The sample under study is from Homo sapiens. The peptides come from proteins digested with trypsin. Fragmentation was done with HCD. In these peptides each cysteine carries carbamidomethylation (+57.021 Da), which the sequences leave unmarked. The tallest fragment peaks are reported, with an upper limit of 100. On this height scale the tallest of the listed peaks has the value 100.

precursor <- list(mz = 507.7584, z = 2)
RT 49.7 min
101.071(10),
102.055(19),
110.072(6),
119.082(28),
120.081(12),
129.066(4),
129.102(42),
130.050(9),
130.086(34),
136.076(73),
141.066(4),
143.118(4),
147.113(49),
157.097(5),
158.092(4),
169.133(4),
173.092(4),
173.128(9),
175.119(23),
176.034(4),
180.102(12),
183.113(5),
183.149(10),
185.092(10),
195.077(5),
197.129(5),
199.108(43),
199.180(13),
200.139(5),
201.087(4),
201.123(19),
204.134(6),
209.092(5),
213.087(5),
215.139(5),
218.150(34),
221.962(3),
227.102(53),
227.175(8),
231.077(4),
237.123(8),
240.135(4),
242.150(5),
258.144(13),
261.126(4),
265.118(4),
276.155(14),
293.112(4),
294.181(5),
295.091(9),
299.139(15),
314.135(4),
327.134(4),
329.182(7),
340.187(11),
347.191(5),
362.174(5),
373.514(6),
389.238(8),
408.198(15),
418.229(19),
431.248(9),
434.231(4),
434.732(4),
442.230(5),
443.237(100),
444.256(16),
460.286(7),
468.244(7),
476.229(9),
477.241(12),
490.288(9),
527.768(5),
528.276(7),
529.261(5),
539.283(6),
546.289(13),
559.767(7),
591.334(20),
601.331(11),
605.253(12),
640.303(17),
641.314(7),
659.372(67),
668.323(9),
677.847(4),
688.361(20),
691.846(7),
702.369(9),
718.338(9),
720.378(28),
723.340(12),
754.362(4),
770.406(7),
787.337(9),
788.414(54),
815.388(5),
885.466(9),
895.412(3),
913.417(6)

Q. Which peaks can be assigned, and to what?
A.
101.071: imm Q
102.055: a1
129.102: y1-H2O
130.050: b1
130.086: y1-NH3
147.113: y1
173.092: int AE-CO
199.108: a2
200.139: y2-H2O
201.087: int AE
201.123: y2-NH3
209.092: b2-H2O
218.150: y2
227.102: b2
242.150: int LQ
329.182: y3-H2O
340.187: int PEL
347.191: y3
418.229: y4
434.231: y8-H2O++
434.732: y8-H2O++ isotope
442.230: int ELQA
443.237: y8++
468.244: int PELQ
528.276: y5-H2O
529.261: y5-NH3
539.283: int PELQA
546.289: y5
659.372: y6
668.323: b6
770.406: y7-H2O
788.414: y7
885.466: y8

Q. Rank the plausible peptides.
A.
1. [+42.0106]-SPELQAEAK	0.99

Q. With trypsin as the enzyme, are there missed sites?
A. Missed sites: 0.

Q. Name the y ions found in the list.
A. y1, y2, y3, y4, y5, y6, y7 and y8.